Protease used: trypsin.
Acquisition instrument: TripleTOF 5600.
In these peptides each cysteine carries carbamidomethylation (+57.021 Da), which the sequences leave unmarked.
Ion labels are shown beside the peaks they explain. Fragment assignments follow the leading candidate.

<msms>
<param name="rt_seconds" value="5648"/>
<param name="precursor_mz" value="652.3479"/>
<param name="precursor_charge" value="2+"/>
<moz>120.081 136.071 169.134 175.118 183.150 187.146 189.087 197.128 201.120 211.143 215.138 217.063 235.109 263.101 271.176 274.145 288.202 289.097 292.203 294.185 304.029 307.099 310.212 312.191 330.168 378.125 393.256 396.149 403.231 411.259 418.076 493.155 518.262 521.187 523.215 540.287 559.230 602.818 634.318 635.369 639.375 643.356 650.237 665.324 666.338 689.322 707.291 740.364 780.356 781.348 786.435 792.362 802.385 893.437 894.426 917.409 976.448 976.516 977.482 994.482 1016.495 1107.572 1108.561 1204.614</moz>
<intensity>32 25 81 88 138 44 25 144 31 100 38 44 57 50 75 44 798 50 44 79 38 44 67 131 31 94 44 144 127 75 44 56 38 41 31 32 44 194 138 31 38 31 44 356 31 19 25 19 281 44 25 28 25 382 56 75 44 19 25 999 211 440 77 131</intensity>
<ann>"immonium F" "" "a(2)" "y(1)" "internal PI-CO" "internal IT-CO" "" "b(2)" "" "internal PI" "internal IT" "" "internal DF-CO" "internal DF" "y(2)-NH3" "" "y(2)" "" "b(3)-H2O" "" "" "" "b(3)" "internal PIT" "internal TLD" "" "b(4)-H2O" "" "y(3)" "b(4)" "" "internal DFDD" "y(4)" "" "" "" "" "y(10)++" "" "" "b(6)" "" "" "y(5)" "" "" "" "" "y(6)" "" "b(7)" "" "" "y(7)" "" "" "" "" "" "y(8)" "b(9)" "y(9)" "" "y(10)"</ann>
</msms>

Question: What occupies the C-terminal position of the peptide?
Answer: Arginine, written R.

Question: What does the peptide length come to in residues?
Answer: The peptide has 11 residues.

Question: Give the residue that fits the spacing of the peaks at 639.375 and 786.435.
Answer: The gap is 147.060, which matches phenylalanine (F), residue mass 147.068.

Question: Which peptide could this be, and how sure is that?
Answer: VPITLDFDDIR
Probability correct: 0.99

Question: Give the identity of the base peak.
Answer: m/z 994.482 corresponds to y(8), i.e. the last 8 residues (TLDFDDIR), charge 1+.

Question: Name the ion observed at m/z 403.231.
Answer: The peak at m/z 403.231 is assigned to y(3), which represents the last 3 residues (DIR), charge 1+.

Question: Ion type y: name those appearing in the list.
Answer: y1, y2, y3, y4, y5, y6, y7, y8, y9 and y10.

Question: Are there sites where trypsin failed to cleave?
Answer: None.